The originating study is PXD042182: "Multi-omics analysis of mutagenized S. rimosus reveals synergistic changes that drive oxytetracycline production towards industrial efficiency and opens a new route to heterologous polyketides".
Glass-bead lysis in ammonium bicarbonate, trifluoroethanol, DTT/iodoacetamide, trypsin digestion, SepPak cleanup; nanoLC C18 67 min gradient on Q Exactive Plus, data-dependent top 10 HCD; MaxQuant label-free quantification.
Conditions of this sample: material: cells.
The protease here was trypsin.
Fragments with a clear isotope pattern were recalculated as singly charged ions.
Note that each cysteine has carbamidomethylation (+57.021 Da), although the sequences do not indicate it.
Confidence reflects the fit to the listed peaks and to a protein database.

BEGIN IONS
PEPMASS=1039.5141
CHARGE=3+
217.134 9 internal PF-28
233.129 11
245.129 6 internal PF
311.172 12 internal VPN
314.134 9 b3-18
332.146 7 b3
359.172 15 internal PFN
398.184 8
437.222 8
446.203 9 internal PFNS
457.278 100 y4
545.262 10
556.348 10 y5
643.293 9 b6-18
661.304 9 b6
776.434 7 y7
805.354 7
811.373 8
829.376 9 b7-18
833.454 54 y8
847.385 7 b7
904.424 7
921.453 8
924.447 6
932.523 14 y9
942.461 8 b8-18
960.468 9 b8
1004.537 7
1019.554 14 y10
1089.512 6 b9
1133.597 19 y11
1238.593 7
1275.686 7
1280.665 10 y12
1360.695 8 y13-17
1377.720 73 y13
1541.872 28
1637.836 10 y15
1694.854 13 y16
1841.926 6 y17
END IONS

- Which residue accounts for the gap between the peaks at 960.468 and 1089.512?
  Gap: 129.044 | Match: glutamate (E) | Residue mass: 129.043

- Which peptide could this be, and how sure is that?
  * TTEVTEWLESVFGPYPFNSVGGYVPNVK (confidence 0.99)

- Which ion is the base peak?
  Assignment for m/z 457.278: y4, i.e. the last 4 residues (PNVK), charge 1+.

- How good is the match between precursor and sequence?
  The expected m/z is 1039.5132, making the error +0.8 ppm.